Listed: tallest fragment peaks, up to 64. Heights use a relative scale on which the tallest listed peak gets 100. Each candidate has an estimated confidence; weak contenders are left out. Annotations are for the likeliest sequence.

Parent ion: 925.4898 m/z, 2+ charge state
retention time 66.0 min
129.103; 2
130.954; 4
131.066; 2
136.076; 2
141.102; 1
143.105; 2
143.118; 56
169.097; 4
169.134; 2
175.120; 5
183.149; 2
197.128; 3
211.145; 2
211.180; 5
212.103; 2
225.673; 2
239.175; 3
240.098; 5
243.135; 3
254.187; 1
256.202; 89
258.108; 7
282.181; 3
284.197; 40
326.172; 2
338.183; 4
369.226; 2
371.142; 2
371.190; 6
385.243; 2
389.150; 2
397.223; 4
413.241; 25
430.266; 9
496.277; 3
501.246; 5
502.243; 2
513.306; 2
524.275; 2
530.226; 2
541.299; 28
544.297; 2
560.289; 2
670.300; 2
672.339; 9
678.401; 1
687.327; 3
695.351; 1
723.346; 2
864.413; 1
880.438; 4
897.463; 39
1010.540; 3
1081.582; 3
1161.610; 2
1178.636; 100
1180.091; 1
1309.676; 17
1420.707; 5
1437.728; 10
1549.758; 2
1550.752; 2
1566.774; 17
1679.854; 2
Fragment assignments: 175.120 = y(1) | 338.183 = y(2) | 501.246 = y(3) | 687.327 = y(4) | 897.463 = y(6) | 1010.540 = y(7) | 1081.582 = y(8) | 1178.636 = y(9) | 1309.676 = y(10) | 1437.728 = y(11) | 1566.774 = y(12) | 1679.854 = y(13) | 284.197 = b(2) | 413.241 = b(3) | 541.299 = b(4) | 672.339 = b(5) | 670.300 = y(4)-NH3 | 880.438 = y(6)-NH3 | 1161.610 = y(9)-NH3 | 1420.707 = y(11)-NH3 | 1549.758 = y(12)-NH3 | 524.275 = b(4)-NH3 | 143.118 = a(1) | 256.202 = a(2) | 385.243 = a(3) | 513.306 = a(4) | 141.102 = int PA-CO | 169.097 = int PA | 183.149 = int IP-CO | 211.145 = int IP | 240.098 = int EQ-H2O | 243.135 = int LE | 258.108 = int EQ | 282.181 = int PAI | 371.190 = int LEQ | 389.150 = int EQM | 397.223 = int PLW | 560.289 = int PLWY | 678.401 = int PAIPLW | 723.346 = int PLWYY | 136.076 = imm Y | 1550.752 = y(12)-NH3 isotope
Call: [Carbamidomethyl]-LLEQMPAIPLWYYR, fairly confident, 85%; else none of these, doubtful, 15%
Molecular formula: C89H132N20O21S | Matched intensity: 90% | Bonds covered: 12 of 13 | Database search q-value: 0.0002

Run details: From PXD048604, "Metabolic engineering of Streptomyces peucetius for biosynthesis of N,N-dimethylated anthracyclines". Sample organism: Streptomyces peucetius subsp. caesius. The peptides result from digestion with trypsin. Acquisition: HCD on Q Exactive HF.